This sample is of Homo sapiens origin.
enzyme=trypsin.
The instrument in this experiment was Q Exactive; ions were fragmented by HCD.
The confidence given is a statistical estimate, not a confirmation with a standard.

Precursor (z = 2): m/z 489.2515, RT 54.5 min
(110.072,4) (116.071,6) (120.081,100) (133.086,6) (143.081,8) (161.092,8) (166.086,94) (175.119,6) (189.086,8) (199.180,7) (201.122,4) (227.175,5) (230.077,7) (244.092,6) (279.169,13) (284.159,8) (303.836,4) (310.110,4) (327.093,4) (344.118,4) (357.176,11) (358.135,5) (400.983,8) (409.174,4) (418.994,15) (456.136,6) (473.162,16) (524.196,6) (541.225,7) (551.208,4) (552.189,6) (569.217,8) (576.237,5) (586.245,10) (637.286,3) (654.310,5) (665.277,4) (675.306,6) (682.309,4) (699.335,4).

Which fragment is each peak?
y1 +F = 166.086; y2 +L = 279.169; b2 +DN = 230.077; b3 +N = 344.118; b4 +E = 473.162; b5 +L = 586.245; b6 +L = 699.335; b3-NH3 = 327.093; b4-NH3 = 456.136; b5-NH3 = 569.217; b6-NH3 = 682.309; internal LL-CO = 199.180; internal LL = 227.175; internal NE = 244.092; internal NEL = 357.176; internal NNE = 358.135; F immonium = 120.081

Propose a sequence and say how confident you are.
DNNELLLF (confidence 0.99)